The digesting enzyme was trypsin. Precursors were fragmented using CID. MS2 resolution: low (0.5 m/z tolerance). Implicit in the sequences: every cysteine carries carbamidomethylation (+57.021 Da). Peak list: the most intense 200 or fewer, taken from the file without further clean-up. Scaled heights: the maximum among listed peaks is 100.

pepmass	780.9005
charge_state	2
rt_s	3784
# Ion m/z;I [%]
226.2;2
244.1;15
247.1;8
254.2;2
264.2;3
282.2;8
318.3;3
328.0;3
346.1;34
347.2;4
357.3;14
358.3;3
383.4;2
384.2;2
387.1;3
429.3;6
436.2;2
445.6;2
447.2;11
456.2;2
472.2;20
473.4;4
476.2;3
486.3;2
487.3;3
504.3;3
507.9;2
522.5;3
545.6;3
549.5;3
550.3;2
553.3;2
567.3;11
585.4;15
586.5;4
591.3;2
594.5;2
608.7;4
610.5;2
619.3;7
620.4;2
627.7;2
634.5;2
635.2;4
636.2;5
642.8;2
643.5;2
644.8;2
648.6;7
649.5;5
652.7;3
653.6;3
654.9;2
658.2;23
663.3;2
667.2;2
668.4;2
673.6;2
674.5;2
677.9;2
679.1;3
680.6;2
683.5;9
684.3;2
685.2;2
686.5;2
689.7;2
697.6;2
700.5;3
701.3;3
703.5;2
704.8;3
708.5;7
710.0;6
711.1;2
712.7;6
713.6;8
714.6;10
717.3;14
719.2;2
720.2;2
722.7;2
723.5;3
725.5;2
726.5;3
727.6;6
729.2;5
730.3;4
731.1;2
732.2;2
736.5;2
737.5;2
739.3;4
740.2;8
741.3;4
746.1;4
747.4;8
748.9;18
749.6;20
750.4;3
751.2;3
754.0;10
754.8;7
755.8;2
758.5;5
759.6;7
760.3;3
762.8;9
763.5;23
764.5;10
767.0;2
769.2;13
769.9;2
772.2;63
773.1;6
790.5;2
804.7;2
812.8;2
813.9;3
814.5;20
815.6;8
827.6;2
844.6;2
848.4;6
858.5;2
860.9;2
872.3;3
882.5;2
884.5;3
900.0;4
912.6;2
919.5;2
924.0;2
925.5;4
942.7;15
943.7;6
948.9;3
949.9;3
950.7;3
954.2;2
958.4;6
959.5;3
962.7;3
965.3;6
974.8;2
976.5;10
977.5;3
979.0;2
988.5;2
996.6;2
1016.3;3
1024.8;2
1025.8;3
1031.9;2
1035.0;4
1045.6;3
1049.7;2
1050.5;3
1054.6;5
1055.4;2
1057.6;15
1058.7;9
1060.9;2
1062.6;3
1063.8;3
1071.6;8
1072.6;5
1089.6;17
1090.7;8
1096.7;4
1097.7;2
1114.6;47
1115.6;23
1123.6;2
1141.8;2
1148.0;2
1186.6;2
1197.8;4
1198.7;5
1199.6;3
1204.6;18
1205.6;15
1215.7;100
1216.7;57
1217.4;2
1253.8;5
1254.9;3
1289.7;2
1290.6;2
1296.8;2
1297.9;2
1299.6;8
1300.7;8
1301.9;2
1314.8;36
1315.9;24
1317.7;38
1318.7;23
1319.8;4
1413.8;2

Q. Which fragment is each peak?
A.
y2 +PK 244.1
y3 +L 357.3
y5 +ID 585.4
y6 +Q 713.6
y7 +T 814.5
y8 +Q 942.7
y9 +D 1057.6
y10 +G 1114.6
y11 +T 1215.7
y12 +V 1314.8
y12++ 658.2
b2 +M(+15.99)V 247.1
b3 +V 346.1
b4 +T 447.2
b5 +G 504.3
b6 +D 619.3
b7 +Q 747.4
b8 +T 848.4
b9 +Q 976.5
b10 +I 1089.6
b11 +D 1204.6
b12 +L 1317.7
y2-H2O 226.2
y5-H2O 567.3
y11-NH3 1198.7
y12-H2O 1296.8
b4-H2O 429.3
b10-H2O 1071.6
b11-H2O 1186.6
b12-H2O 1299.6
a3 318.3
y4 or y8++ 472.2
parent-H2O++ 772.2
y3 isotope 358.3
y5 isotope 586.5
b6 isotope 620.4
y7 isotope 815.6
y8 isotope 943.7
b9 isotope 977.5
y9 isotope 1058.7
b10 isotope 1090.7
y10 isotope 1115.6
y11-NH3 isotope 1199.6
b11 isotope 1205.6
y11 isotope 1216.7
y12 isotope 1315.9
b12 isotope 1318.7

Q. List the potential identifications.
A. M(+15.99)VVTGDQTQIDLPK 0.99

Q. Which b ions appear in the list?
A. b2, b3, b4, b5, b6, b7, b8, b9, b10, b11 and b12.